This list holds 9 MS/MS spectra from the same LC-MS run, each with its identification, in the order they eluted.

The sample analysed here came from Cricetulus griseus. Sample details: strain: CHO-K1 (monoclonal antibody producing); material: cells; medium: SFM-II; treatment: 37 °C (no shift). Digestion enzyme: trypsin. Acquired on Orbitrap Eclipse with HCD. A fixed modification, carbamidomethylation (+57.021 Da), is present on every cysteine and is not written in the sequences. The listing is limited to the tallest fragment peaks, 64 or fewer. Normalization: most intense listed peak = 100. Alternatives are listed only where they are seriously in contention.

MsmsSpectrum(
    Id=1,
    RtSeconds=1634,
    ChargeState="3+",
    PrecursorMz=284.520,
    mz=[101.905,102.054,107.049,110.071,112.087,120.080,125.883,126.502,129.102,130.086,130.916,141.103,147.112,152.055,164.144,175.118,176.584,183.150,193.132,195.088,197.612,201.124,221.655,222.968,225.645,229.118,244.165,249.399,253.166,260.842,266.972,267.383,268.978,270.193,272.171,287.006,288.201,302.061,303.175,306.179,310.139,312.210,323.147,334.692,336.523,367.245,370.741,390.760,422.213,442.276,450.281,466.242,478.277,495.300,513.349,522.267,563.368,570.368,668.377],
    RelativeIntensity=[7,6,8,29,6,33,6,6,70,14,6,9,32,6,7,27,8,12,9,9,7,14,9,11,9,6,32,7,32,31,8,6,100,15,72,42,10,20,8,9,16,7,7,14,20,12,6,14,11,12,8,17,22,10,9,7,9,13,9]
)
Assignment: APLKGPLR [strong, 90%]
Modified residues: none
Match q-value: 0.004
Identified fragments:
mz,ion
112.087,Imm-R-NH3
141.103,a2
175.118,y1
193.132,y3^2
260.842,y7^3
270.193,y2-H2O
288.201,y2
367.245,y3-H2O
390.760,y7^2
442.276,y4
570.368,y5

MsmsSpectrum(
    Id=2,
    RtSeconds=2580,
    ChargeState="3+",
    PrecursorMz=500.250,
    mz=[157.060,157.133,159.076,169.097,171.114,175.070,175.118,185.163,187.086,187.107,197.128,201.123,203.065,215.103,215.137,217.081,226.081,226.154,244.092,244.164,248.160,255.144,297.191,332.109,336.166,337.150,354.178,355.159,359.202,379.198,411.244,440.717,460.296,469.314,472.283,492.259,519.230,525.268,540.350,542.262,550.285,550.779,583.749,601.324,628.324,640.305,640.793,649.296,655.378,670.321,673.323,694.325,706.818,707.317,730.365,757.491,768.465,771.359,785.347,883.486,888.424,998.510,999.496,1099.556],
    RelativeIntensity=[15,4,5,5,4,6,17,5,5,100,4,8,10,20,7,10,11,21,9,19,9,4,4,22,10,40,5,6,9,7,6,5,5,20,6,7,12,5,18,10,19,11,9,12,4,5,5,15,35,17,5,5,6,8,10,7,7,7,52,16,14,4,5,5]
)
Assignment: ENGVTDDLDAPKPK [very strong, 99%]
Modified residues: none
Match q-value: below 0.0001
Identified fragments:
mz,ion
226.081,b2-H2O
226.154,y2-H2O
244.092,b2
244.164,y2
297.191,internal APK
332.109,internal TDD
469.314,y4
540.350,y5
550.285,y10^2
628.324,y12^2
655.378,y6
768.465,y7
883.486,y8
998.510,y9
1099.556,y10

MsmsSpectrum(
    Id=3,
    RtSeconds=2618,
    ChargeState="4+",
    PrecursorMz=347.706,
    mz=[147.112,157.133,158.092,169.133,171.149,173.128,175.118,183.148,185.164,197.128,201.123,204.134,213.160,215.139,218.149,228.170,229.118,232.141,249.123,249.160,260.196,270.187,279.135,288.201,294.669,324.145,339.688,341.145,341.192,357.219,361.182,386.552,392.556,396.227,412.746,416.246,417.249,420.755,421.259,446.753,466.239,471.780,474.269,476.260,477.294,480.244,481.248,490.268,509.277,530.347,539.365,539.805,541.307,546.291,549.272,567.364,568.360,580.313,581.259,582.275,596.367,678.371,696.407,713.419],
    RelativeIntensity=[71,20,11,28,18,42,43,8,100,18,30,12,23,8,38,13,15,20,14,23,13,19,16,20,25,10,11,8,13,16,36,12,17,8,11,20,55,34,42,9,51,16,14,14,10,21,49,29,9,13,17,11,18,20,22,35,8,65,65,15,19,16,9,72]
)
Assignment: LVPVSTLHSLHGK [very strong, 99%]
Modified residues: none
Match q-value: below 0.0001
Identified fragments:
mz,ion
147.112,y1
185.164,a2
204.134,y2
213.160,b2
294.669,y11^4
339.688,y6^2
341.192,y3
392.556,y11^3
396.227,y7^2
446.753,y8^2
490.268,y9^2
539.805,y10^2
541.307,y5
678.371,y6

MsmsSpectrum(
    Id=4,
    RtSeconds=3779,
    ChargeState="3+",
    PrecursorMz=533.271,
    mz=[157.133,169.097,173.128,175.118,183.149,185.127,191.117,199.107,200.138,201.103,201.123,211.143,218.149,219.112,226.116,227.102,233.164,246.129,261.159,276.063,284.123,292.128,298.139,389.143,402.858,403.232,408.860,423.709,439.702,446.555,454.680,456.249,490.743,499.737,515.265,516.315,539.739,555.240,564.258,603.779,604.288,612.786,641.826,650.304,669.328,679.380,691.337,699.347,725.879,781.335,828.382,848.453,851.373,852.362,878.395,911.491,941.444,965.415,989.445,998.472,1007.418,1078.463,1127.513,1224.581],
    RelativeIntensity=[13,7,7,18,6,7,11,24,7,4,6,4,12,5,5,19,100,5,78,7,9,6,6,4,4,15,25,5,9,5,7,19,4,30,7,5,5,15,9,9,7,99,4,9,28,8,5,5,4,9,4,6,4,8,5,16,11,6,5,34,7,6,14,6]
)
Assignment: LFLPEGPCEHTVAK [strong, 90%]
Modified residues: only the fixed ones
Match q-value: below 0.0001
Identified fragments:
mz,ion
183.149,internal LP-CO
199.107,internal PE-CO
200.138,y2-H2O
201.123,y2-NH3
211.143,internal LP
218.149,y2
227.102,internal PE
233.164,a2
261.159,b2
284.123,internal PEG
408.860,y11^3
446.555,y12^3
499.737,y9^2
564.258,y10^2
603.779,y11-H2O^2
612.786,y11^2
669.328,y12^2
941.444,y8
998.472,y9
1127.513,y10
1224.581,y11

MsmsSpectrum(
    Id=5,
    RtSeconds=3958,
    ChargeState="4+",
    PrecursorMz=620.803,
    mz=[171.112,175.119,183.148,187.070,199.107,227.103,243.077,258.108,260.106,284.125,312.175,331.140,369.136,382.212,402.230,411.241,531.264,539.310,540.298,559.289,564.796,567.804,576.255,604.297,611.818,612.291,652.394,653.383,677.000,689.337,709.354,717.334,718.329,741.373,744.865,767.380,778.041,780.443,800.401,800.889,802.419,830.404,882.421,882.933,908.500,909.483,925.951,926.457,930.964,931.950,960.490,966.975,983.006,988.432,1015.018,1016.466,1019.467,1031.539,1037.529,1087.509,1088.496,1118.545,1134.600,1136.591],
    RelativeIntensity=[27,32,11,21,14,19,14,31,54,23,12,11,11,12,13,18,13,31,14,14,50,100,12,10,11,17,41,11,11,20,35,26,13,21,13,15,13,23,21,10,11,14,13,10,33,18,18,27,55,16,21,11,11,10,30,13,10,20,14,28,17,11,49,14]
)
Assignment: MQAGEIGEMKDGVPEGAQLQVHR [very strong, 99%]
Modified residues: none
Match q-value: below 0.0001
Identified fragments:
mz,ion
175.119,y1
243.077,b2-NH3
258.108,internal AGE
260.106,b2
284.125,internal PEG
312.175,y2
331.140,b3
382.212,y6-NH3^2
411.241,y3
539.310,y4
559.289,y10-NH3^2
567.804,y10^2
612.291,b6-H2O
652.394,y5
780.443,y6
908.500,y8
925.951,y17^2
926.457,y17^2 13C
1037.529,y9
1134.600,y10

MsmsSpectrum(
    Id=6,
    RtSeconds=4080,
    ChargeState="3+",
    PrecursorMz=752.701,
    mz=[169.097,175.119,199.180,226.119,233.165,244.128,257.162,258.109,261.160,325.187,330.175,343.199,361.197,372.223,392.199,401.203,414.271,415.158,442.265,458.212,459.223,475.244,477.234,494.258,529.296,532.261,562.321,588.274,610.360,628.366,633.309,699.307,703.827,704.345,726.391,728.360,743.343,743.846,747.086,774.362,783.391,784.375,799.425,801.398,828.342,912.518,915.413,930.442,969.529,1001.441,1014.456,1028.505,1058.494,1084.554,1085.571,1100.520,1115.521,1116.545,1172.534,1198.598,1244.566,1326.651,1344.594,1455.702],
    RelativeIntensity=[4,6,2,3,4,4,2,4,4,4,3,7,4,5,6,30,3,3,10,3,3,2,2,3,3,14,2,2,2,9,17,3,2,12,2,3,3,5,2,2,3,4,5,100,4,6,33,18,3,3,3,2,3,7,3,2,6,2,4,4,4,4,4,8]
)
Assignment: DKVVSVGGGIGDGGQEPATGNWR [very strong, 99%]
Modified residues: none
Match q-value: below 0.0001
Identified fragments:
mz,ion
169.097,internal PA
175.119,y1
226.119,b2-H2O
244.128,b2
258.109,internal QE
325.187,b3-H2O
343.199,b3
361.197,y2
392.199,y7-H2O^2
401.203,y7^2
414.271,a4
442.265,b4
458.212,y3-NH3
475.244,y3
529.296,b5
532.261,y4
610.360,b6-H2O
628.366,b6
633.309,y5
704.345,y6
728.360,b16^2
783.391,y7-H2O
784.375,y7-NH3
799.425,b9
801.398,y7
912.518,b10
930.442,y8
969.529,b11
1058.494,y9
1084.554,b12
1115.521,y10
1172.534,y11
1198.598,b14
1326.651,b15
1344.594,y13
1455.702,b16
Likely also present: FLESLPEEEQQR (2+), giving b2 261.160, b4 477.234, y7 915.413, y8 1028.505, y10 1244.566

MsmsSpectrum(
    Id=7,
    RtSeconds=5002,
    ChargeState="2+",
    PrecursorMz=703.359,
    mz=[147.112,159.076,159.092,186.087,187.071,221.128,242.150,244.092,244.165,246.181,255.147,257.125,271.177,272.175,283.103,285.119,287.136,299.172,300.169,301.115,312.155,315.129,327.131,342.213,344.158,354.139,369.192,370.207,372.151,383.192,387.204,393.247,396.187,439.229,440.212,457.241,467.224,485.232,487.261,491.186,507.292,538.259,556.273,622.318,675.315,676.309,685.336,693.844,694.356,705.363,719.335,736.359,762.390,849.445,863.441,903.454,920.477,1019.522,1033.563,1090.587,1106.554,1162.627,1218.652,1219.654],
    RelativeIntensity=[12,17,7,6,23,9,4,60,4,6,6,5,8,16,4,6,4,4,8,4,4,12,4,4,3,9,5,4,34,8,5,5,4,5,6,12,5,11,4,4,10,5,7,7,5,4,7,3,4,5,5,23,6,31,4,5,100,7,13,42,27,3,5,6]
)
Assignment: WLSVGTGPQAFSR [strong, 90%]
Modified residues: none
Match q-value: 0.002
Identified fragments:
mz,ion
159.092,Imm-W
272.175,a2
300.169,b2
369.192,b3-H2O
387.204,b3
694.356,p-H2O^2
705.363,y6
762.390,y7
863.441,y8
1019.522,y10
1106.554,y11
1219.654,y12

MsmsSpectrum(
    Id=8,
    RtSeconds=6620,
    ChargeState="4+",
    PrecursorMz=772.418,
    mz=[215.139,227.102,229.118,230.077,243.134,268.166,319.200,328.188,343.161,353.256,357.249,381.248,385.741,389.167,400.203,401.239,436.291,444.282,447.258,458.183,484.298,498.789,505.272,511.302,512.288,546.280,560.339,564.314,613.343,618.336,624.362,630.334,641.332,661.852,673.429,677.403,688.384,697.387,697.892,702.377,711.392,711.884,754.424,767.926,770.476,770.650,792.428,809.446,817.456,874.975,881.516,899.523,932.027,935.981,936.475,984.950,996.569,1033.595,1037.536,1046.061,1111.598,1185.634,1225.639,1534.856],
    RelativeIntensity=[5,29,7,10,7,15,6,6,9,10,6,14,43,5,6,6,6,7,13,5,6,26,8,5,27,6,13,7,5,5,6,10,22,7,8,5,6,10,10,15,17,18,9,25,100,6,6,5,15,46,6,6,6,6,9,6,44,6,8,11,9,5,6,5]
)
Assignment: IAIEHLDKISDSVLVDINDPEPLIQTAK [very strong, 99%]
Modified residues: none
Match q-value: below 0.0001
Identified fragments:
mz,ion
215.139,internal IE-CO
227.102,internal PE
229.118,internal LD
230.077,internal ND
243.134,internal IE
319.200,y3
328.188,internal LVD
343.161,internal DIN
385.741,y7^2
389.167,internal SDSV
447.258,y4
498.789,y9^2
512.288,b14^3
560.339,y5
564.314,b5
618.336,b11^2
661.852,b12^2
673.429,y6
677.403,b6
702.377,b13-H2O^2
711.392,b13^2
767.926,b14^2
770.476,y7
792.428,b7
817.456,b15^2
874.975,b16^2
881.516,y8-H2O
899.523,y8
996.569,y9
1033.595,b9
1037.536,b19-NH3^2
1046.061,b19^2
1111.598,y10
1225.639,y11
1534.856,b14

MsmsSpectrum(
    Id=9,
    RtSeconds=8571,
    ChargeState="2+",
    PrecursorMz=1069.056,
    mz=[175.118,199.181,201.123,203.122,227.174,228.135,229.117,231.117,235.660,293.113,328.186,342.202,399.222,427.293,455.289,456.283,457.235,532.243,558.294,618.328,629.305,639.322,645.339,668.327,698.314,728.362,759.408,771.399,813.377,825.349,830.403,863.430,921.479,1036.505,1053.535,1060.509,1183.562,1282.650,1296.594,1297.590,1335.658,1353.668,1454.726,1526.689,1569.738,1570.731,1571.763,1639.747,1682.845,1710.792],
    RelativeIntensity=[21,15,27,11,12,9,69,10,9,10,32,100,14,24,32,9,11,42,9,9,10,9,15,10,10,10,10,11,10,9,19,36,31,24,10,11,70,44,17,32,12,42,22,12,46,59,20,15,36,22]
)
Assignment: LLDIIDTAVFDYLIGNADR [very strong, 99%]
Modified residues: none
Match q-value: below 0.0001
Identified fragments:
mz,ion
175.118,y1
199.181,a2
201.123,internal LD-CO
227.174,b2
229.117,internal LD
342.202,b3
427.293,a4
455.289,b4
532.243,y5
645.339,y6
668.327,y12-H2O^2
921.479,y8
1036.505,y9
1183.562,y10
1282.650,y11
1335.658,y12-H2O
1353.668,y12
1454.726,y13
1569.738,y14
1570.731,y14 13C
1682.845,y15